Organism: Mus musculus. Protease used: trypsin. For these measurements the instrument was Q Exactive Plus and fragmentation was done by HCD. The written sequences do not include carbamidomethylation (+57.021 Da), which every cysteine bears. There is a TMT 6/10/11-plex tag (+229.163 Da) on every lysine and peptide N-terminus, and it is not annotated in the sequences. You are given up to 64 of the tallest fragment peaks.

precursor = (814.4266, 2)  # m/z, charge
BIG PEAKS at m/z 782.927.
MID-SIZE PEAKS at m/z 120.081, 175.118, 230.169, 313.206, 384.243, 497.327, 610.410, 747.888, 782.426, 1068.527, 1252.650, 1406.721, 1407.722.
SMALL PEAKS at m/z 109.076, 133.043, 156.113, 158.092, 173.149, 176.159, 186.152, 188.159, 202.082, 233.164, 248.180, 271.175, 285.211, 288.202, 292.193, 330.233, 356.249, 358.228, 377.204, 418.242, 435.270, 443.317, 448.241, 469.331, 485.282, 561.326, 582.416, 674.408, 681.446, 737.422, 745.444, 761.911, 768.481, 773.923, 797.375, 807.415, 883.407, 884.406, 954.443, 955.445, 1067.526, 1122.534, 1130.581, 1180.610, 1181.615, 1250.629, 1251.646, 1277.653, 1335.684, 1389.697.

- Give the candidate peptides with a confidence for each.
  M[Oxidation]ALLASNSCFIR
P(correct): 0.99

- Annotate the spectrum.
  175.118 is y1, 288.202 is y2, 435.270 is y3, 883.407 is y7, 954.443 is y8, 1067.526 is y9, 1180.610 is y10, 1251.646 is y11, 377.204 is b1, 448.241 is b2, 561.326 is b3, 674.408 is b4, 745.444 is b5, 158.092 is y1-NH3, 271.175 is y2-NH3, 418.242 is y3-NH3, 384.243 is b2-CH4SO, 497.327 is b3-CH4SO, 610.410 is b4-CH4SO, 681.446 is b5-CH4SO, 768.481 is b6-CH4SO, 782.426 is precursor-CH4SO++, 120.081 is imm F, 133.043 is imm C(cam), 230.169 is cleaved tag